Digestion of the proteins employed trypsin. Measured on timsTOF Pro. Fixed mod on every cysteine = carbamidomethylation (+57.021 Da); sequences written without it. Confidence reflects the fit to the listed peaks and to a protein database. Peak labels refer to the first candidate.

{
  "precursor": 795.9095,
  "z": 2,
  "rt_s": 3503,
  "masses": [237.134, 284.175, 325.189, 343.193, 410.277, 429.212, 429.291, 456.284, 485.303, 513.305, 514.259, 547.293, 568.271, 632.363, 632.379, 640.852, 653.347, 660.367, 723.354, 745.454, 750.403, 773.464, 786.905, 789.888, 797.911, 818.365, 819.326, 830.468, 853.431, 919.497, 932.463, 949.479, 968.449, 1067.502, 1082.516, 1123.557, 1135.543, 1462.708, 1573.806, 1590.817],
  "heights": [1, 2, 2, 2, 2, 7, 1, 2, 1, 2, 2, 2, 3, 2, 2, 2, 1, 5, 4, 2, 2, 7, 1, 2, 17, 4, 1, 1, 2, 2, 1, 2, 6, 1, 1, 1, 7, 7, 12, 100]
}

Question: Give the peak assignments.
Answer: 1590.82 -> prec; 1462.71 -> y13; 1135.54 -> y10; 773.46 -> b7; 660.37 -> b6; 818.37 -> y7; 723.35 -> y13-NH3++; 568.27 -> y10++; 325.19 -> b3-H2O; 343.19 -> b3; 632.38 -> a6; 284.18 -> y2; 456.28 -> b4; 513.31 -> b5; 786.91 -> prec-H2O++; 830.47 -> b8

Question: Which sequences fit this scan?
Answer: KVDLGFIGSCMVHK
Reliability: 99%